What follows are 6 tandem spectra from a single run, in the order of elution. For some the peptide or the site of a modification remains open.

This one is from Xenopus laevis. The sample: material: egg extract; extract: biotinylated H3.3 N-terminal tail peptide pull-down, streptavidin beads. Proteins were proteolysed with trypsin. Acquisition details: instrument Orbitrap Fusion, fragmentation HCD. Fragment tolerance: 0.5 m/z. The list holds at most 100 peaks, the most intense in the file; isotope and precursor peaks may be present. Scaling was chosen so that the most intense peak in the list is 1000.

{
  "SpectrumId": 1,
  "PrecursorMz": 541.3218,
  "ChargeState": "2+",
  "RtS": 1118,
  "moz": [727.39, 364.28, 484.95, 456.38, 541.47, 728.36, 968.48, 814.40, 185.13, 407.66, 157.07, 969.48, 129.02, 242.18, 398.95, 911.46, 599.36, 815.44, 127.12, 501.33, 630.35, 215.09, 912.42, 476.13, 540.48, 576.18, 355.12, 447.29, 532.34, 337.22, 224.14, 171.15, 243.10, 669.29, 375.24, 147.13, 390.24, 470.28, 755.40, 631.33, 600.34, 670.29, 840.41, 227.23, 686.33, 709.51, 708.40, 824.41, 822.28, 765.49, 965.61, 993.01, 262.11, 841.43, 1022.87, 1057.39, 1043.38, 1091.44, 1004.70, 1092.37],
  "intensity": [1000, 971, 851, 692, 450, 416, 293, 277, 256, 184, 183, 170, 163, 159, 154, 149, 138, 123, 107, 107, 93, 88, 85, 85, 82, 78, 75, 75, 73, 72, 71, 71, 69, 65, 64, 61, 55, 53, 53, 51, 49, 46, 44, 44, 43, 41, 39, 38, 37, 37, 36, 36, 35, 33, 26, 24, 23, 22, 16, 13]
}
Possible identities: no confident match

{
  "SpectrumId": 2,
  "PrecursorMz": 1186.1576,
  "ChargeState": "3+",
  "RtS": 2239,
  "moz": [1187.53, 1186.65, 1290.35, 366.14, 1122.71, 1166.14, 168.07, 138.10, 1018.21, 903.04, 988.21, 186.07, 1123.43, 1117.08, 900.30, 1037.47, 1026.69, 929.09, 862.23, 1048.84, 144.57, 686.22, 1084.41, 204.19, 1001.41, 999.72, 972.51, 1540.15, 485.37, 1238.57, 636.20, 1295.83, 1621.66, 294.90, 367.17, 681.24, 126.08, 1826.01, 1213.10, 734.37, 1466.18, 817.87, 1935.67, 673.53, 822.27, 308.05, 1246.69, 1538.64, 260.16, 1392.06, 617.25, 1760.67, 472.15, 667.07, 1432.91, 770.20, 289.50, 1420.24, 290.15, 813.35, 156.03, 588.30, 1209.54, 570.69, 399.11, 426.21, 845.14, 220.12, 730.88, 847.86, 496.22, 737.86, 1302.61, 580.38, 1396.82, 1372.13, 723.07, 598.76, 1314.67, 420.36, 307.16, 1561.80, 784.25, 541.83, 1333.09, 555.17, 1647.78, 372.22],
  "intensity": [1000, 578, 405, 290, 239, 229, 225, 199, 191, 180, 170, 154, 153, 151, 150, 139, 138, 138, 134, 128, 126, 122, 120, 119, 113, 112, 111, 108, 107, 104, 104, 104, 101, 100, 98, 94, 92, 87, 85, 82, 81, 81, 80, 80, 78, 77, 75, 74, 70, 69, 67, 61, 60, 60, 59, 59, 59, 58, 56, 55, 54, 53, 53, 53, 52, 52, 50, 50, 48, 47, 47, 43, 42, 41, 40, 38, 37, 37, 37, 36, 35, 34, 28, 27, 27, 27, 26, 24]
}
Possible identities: no reliable match

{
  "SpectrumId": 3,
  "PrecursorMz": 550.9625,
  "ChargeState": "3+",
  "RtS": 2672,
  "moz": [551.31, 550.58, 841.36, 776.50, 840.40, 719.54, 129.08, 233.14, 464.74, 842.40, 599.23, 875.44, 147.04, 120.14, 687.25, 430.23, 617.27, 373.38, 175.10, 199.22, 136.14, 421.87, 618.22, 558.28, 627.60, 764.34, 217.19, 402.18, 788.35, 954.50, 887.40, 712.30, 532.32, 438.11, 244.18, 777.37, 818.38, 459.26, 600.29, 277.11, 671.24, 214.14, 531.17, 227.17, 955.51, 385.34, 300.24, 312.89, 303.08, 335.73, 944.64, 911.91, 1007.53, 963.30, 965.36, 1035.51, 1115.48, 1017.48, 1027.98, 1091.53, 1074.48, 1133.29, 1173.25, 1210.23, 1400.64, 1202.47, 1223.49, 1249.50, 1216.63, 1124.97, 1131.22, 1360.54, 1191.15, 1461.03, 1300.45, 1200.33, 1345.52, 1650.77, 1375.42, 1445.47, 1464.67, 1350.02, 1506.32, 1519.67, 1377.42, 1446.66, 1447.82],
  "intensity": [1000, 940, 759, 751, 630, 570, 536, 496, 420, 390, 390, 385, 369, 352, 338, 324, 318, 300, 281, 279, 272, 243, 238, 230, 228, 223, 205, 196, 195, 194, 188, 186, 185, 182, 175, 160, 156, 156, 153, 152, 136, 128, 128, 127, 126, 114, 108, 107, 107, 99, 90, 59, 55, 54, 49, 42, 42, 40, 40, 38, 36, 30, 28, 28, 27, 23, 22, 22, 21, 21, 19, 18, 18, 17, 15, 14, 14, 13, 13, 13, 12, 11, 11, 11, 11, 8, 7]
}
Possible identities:
1. VNGFREALFSQVQR, probability 95%
Peak assignments: {"776.50": "y13²⁺", "719.54": "y12²⁺", "120.14": "immonium F", "617.27": "y5", "175.10": "y1", "764.34": "y6", "402.18": "y3", "887.40": "b8", "214.14": "b2", "385.34": "y3-NH3", "303.08": "y2", "1017.48": "b9-NH3", "1249.50": "b11", "1216.63": "y10-NH3"}

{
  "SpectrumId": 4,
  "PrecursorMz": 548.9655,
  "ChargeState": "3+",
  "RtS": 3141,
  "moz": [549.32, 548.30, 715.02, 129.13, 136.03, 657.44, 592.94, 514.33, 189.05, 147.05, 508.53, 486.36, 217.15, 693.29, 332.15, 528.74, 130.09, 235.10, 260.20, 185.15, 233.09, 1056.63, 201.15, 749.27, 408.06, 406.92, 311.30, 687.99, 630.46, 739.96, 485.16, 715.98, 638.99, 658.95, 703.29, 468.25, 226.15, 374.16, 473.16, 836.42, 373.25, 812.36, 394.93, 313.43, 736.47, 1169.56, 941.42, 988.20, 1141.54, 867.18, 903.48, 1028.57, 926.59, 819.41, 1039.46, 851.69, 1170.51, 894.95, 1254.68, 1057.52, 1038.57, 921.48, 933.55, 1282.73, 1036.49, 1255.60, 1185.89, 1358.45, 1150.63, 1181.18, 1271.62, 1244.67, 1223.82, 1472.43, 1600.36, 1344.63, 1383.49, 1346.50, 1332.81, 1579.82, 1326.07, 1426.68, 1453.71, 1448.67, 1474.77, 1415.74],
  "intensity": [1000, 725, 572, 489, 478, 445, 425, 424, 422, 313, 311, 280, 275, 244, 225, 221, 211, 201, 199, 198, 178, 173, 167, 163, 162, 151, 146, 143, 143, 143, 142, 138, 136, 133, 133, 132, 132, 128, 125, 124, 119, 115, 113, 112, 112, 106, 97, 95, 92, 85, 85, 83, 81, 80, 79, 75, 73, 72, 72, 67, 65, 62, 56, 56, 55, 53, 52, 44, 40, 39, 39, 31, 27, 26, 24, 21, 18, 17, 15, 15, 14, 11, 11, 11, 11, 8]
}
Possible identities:
1. SEDEPTRSLSGLILK, probability 99%
Peak assignments: {"715.02": "y13²⁺", "129.13": "y1-H2O", "657.44": "y12²⁺", "592.94": "y11²⁺", "189.05": "a2", "147.05": "y1", "508.53": "b9²⁺", "486.36": "y4", "217.15": "b2", "693.29": "b13²⁺", "332.15": "b3", "260.20": "y2", "408.06": "b7²⁺", "406.92": "y8-H2O²⁺", "630.46": "y6", "373.25": "y3", "1141.54": "b11-H2O"}

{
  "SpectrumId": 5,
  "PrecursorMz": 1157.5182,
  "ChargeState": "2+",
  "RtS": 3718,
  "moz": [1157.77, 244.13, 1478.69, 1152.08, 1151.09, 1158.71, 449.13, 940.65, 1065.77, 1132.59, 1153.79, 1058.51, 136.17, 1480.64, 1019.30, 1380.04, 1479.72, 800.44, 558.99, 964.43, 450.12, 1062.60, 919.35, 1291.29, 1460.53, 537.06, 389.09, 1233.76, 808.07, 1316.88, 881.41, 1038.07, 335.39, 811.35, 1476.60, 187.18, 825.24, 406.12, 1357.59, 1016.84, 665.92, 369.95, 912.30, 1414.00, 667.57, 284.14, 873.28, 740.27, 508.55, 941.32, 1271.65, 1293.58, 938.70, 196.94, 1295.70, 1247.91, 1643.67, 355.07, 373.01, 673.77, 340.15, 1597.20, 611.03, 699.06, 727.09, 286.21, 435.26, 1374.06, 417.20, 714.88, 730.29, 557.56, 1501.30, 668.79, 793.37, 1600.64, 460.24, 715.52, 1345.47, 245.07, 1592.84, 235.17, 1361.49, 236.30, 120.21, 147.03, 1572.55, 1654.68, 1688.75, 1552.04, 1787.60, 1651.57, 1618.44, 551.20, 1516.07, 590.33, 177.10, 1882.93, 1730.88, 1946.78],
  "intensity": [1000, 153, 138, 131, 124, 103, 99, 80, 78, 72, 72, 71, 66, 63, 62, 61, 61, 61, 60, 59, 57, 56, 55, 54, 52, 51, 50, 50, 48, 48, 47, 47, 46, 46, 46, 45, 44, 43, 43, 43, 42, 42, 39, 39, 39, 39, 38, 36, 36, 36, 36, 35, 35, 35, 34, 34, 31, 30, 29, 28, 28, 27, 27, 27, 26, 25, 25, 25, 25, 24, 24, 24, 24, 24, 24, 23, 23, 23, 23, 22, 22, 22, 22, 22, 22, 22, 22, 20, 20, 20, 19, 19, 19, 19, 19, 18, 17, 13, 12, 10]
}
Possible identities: no peptide assigned

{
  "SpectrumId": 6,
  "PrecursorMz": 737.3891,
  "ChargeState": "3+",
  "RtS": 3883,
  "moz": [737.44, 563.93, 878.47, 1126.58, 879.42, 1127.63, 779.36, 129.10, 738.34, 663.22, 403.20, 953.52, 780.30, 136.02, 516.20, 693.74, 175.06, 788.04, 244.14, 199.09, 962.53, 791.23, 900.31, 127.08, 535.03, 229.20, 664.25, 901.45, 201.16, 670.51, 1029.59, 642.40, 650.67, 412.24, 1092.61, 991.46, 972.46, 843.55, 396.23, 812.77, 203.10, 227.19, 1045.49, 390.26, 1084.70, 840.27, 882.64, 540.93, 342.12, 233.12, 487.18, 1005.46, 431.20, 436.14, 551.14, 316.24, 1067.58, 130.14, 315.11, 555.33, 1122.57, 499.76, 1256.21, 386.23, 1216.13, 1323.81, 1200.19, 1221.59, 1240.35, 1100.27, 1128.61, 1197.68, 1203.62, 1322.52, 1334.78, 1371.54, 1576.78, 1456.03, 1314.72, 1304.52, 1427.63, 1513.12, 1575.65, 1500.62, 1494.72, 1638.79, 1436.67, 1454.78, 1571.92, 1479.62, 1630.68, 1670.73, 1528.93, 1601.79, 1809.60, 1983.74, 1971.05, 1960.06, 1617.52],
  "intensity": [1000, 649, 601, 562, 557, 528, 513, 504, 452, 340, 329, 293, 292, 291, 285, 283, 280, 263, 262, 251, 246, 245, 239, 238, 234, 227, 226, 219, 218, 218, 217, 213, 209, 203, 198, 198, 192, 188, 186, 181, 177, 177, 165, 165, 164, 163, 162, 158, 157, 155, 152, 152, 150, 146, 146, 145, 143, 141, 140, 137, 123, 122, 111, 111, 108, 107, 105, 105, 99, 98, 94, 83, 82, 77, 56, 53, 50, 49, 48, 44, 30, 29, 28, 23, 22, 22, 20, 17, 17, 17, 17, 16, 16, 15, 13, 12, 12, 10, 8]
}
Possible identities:
1. VEGKDIDITLPEGQIDVSGPK, probability 98%
Peak assignments: {"563.93": "y11²⁺", "1126.58": "y11", "129.10": "y1-H2O", "953.52": "b9-H2O", "244.14": "y2", "900.31": "y9", "229.20": "b2", "201.16": "a2", "1029.59": "y10", "642.40": "b6", "991.46": "y19²⁺", "843.55": "y8", "396.23": "b4-H2O", "227.19": "y2-NH3", "1084.70": "b10", "487.18": "y5", "436.14": "b8²⁺", "1067.58": "b10-NH3", "386.23": "a4", "1221.59": "y12-H2O", "1436.67": "y14-NH3"}